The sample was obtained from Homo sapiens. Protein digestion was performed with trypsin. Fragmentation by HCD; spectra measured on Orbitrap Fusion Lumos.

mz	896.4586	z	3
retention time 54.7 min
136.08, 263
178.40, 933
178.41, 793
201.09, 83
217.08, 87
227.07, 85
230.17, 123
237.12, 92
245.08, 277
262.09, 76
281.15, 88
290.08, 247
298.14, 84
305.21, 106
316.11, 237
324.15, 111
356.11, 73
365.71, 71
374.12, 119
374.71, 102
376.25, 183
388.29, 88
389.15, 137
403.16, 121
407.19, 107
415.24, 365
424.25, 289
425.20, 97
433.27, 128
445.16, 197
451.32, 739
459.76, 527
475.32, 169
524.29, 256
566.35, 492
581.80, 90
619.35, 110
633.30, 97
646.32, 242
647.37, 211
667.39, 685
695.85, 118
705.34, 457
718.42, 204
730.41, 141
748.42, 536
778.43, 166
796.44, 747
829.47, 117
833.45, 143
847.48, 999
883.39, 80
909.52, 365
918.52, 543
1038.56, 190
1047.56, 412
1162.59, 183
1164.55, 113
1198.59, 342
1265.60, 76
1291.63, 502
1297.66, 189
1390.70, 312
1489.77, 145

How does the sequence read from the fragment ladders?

A precursor at m/z 896.4586 with charge 3+ means a neutral mass of 2686.354 Da.

y series from the C-terminal end, starting value H2O + H+ (19.018):
y1 451.32: +432.30 = K(+304.21)
y2 566.35: +115.03 = D
y3 667.39: +101.04 = T
y4 796.44: +129.05 = E
y5 909.52: +113.08 = L/I
y6 1038.56: +129.04 = E
y7 1198.59: +160.03 = C(+57.02)
y8 1297.66: +99.07 = V
From the end of the y ladder to the whole peptide (MH+): 1389.70 = a gap (residues unknown)

In the b series, reading runs from the N-terminus and begins at a proton (1.007):
b1 376.25: +375.24 = A with the terminal +304.21
b2 475.32: +99.07 = V
b4 647.37: +172.05 = a gap that may be D + G (this step gives no order)
b5 748.42: +101.05 = T
b6 847.48: +99.06 = V
b7 918.52: +71.04 = A
b8 1047.56: +129.04 = E
b9 1162.59: +115.03 = D
b10 1291.63: +129.04 = E
b11 1390.70: +99.07 = V
b12 1489.77: +99.07 = V

These singly charged ions give only part of the sequence: [TMTpro]-AV[gap 172.05]TVAEDEVVC[Carbamidomethyl]ELETDK[TMTpro]. I and L are not distinguished.

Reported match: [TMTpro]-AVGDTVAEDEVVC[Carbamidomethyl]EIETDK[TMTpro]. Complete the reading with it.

The gap of 172.05 is GD, calculated 172.048.
Its calculated mass is 2686.350 Da, and the precursor gives 2686.354.

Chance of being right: 0.99
Assignments:
- y1, 451.32
- y2, 566.35
- y3, 667.39
- y4, 796.44
- y5, 909.52
- y6, 1038.56
- y7, 1198.59
- y8, 1297.66
- b1, 376.25
- b2, 475.32
- b4, 647.37
- b5, 748.42
- b6, 847.48
- b7, 918.52
- b8, 1047.56
- b9, 1162.59
- b10, 1291.63
- b11, 1390.70
- b12, 1489.77
- y4-H2O, 778.43
- b5-H2O, 730.41
- b6-H2O, 829.47
- AE internal, 201.09
- DT internal, 217.08
- ED-H2O internal, 227.07
- ED internal, 245.08
- C[Carbamidomethyl]E-CO internal, 262.09
- C[Carbamidomethyl]E internal, 290.08
- AED internal, 316.11
- EDE-H2O internal, 356.11
- EDE internal, 374.12
- VC[Carbamidomethyl]E internal, 389.15
- C[Carbamidomethyl]EI internal, 403.16
- AEDE internal, 445.16
- whole tag, 305.21